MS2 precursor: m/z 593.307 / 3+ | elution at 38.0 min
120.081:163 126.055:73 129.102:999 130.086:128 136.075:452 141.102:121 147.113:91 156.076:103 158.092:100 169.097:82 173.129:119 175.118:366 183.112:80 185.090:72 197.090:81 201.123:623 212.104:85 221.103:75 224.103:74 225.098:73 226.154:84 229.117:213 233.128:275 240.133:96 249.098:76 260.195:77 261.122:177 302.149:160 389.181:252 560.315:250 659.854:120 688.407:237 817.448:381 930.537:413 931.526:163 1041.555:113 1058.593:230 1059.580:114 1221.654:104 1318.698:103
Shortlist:
1. VESGSPYQLEKSQVAR (confident)
Molecular formula: C76H124N22O27
Theoretical neutral mass: 1776.9006 Da
Share of listed intensity explained: 59%
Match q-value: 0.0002
Observed mass: 1776.899 Da
Order not fixed by the main ion series: V1-E2, S3-S5, S12-A15
Peak annotations:
120.081 163 ?
126.055 73 ?
129.102 999 ?
130.086 128 ?
136.075 452 imm. Y
141.102 121 ?
147.113 91 ?
156.076 103 ?
158.092 100 y1-NH3
169.097 82 ?
173.129 119 ?
175.118 366 y1
183.112 80 ?
185.090 72 internal-SP
197.090 81 ?
201.123 623 a2
212.104 85 ?
221.103 75 ?
224.103 74 ?
225.098 73 ?
226.154 84 ?
229.117 213 b2
233.128 275 internal-PY-CO
240.133 96 ?
249.098 76 ?
260.195 77 ?
261.122 177 internal-PY
302.149 160 ?
389.181 252 internal-PYQ
560.315 250 y5
659.854 120 y11++
688.407 237 y6
817.448 381 y7
930.537 413 y8
931.526 163 ?
1041.555 113 y9-NH3
1058.593 230 y9
1059.580 114 ?
1221.654 104 y10
1318.698 103 y11

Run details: Trypsin shaving of the conidial surface of four Aspergillus species (A. fumigatus, A. fischeri, A. oerlinghausenensis, A. lentulus) in resting and swollen (4 h germinated) conidia. The aim is to find surface proteins unique to A. fumigatus. Three biological replicates per species. Experimental condition: material: conidial surface peptides (trypsin shaving); medium: potato dextrose agar. enzyme=trypsin. MS instrument: Q Exactive HF.